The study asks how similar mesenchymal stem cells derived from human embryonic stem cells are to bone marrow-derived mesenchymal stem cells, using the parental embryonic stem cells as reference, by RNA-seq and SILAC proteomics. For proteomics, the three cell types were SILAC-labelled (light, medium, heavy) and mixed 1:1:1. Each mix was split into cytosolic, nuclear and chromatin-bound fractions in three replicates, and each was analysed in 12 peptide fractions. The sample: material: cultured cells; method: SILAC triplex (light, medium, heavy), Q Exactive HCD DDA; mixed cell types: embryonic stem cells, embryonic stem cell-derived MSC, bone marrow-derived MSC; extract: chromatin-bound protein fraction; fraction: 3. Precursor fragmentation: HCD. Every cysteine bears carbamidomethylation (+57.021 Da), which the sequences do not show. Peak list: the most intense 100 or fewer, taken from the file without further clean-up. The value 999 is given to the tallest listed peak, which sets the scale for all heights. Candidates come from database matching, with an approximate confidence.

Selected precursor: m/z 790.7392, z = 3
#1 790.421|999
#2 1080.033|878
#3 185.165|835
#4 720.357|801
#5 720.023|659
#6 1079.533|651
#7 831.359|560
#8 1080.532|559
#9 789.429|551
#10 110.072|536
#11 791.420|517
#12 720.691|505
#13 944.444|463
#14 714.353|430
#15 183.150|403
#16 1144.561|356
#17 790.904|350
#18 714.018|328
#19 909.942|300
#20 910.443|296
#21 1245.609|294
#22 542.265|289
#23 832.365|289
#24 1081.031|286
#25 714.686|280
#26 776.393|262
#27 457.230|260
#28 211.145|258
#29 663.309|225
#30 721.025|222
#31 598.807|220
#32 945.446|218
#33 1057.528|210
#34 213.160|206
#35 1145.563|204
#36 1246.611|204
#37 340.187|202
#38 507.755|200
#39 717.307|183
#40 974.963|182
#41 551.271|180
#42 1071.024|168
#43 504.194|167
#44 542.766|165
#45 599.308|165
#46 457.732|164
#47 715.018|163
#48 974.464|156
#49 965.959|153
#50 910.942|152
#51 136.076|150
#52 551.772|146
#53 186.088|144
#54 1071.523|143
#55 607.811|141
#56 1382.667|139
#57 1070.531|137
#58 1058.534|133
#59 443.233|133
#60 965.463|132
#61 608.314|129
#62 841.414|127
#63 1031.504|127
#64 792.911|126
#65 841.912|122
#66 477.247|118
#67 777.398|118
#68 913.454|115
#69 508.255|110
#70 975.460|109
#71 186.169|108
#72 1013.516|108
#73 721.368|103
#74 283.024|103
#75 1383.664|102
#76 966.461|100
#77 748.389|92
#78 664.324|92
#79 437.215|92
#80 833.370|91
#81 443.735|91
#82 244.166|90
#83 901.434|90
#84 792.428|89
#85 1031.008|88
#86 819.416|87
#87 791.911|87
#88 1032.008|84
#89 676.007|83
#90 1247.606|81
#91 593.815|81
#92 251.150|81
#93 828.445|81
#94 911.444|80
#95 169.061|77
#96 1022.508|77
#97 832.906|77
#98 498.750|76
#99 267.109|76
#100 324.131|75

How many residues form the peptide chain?
Residue count: 22.

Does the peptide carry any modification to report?
No, none to report.

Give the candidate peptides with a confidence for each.
LVPLEHGEIHTSLINGRPSADD
Confidence: 0.99

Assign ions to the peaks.
y20^2+ M+1: 1080.033
a2: 185.165
y20^3+ M+1: 720.357
y20^3+: 720.023
y20^2+: 1079.533
y8: 831.359
y20^2+ M+2: 1080.532
immonium H: 110.072
y20^3+ M+2: 720.691
y9: 944.444
internal PL-CO: 183.150
y11: 1144.561
y17^2+: 909.942
y17^2+ M+1: 910.443
y12: 1245.609
y8 M+1: 832.365
y20^2+ M+3: 1081.031
internal PL: 211.145
internal PLEHGE: 663.309
y20^3+ M+3: 721.025
y9 M+1: 945.446
y10: 1057.528
b2: 213.160
y11 M+1: 1145.563
y12 M+1: 1246.611
internal PLE: 340.187
y18^2+ M+1: 974.963
y20-H2O^2+ M+1: 1071.024
y5: 504.194
y18^2+: 974.464
y18-H2O^2+ M+1: 965.959
y17^2+ M+2: 910.942
y20-H2O^2+ M+2: 1071.523
y13: 1382.667
y20-H2O^2+: 1070.531
y10 M+1: 1058.534
y18-H2O^2+: 965.463
y16^2+: 841.414
y19^2+ M+1: 1031.504
y16^2+ M+1: 841.912
internal PLEH: 477.247
y18^2+ M+2: 975.460
a2 M+1: 186.169
y13 M+1: 1383.664
y18-H2O^2+ M+2: 966.461
internal LEHG: 437.215
y8 M+2: 833.370
y17-NH3^2+: 901.434
y19^2+: 1031.008
y19^2+ M+2: 1032.008
y12 M+2: 1247.606
internal IH: 251.150
y17^2+ M+3: 911.444
y16-NH3^2+: 832.906
internal EH: 267.109
internal EHG: 324.131